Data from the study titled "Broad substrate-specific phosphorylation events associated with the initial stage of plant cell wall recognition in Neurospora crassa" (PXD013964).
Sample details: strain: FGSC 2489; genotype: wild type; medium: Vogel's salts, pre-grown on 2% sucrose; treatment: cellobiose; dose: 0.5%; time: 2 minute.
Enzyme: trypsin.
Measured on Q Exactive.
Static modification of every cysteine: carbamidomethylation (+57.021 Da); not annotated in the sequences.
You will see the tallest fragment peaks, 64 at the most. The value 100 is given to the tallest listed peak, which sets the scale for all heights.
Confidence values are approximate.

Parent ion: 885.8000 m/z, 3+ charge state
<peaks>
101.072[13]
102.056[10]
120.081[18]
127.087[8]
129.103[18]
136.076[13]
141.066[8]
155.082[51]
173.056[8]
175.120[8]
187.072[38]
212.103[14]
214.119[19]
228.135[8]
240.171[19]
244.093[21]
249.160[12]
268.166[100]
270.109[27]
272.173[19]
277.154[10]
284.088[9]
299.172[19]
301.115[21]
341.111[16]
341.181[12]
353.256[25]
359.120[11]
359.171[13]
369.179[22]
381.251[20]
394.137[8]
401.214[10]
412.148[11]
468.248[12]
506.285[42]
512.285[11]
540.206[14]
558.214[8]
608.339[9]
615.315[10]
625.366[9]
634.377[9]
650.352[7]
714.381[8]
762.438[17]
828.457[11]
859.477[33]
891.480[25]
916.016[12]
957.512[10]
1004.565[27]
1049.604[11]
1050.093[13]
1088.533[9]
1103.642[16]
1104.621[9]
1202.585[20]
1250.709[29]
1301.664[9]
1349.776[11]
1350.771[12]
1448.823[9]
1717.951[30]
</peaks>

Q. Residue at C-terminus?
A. Arginine, written R.

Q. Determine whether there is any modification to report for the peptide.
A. Modifications to report: none.

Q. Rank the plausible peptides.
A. {"GEGDQAPGILPGDVVFVIEQKPHPR": "99%"}

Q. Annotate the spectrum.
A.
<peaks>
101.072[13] immonium Q
102.056[10] immonium E
120.081[18] immonium F
127.087[8] ?
129.103[18] ?
136.076[13] ?
141.066[8] ?
155.082[51] ?
173.056[8] ?
175.120[8] y(1)
187.072[38] b(2)
212.103[14] ?
214.119[19] ?
228.135[8] ?
240.171[19] ?
244.093[21] b(3)
249.160[12] ?
268.166[100] internal PGI
270.109[27] internal PGD
272.173[19] y(2)
277.154[10] ?
284.088[9] ?
299.172[19] ?
301.115[21] internal GDQ
341.111[16] b(4)-H2O
341.181[12] ?
353.256[25] ?
359.120[11] b(4)
359.171[13] ?
369.179[22] internal PGDV
381.251[20] internal PGIL
394.137[8] ?
401.214[10] ?
412.148[11] ?
468.248[12] internal PGDVV
506.285[42] y(4)
512.285[11] ?
540.206[14] b(6)-H2O
558.214[8] b(6)
608.339[9] ?
615.315[10] internal PGDVVF
625.366[9] ?
634.377[9] y(5)
650.352[7] ?
714.381[8] ?
762.438[17] y(6)
828.457[11] ?
859.477[33] y(15)++
891.480[25] y(7)
916.016[12] y(16)++
957.512[10] ?
1004.565[27] y(8)
1049.604[11] y(19)++
1050.093[13] ?
1088.533[9] ?
1103.642[16] y(9)
1104.621[9] ?
1202.585[20] ?
1250.709[29] y(10)
1301.664[9] ?
1349.776[11] y(11)
1350.771[12] y(11) 13C
1448.823[9] y(12)
1717.951[30] y(15)
</peaks>

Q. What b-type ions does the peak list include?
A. b2, b3, b4 and b6.

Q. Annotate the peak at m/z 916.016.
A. m/z 916.016 is y(16)++: the last 16 residues (LPGDVVFVIEQKPHPR), charge 2+.

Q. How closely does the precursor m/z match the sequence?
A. Computed m/z 885.8012, giving -1.3 ppm error.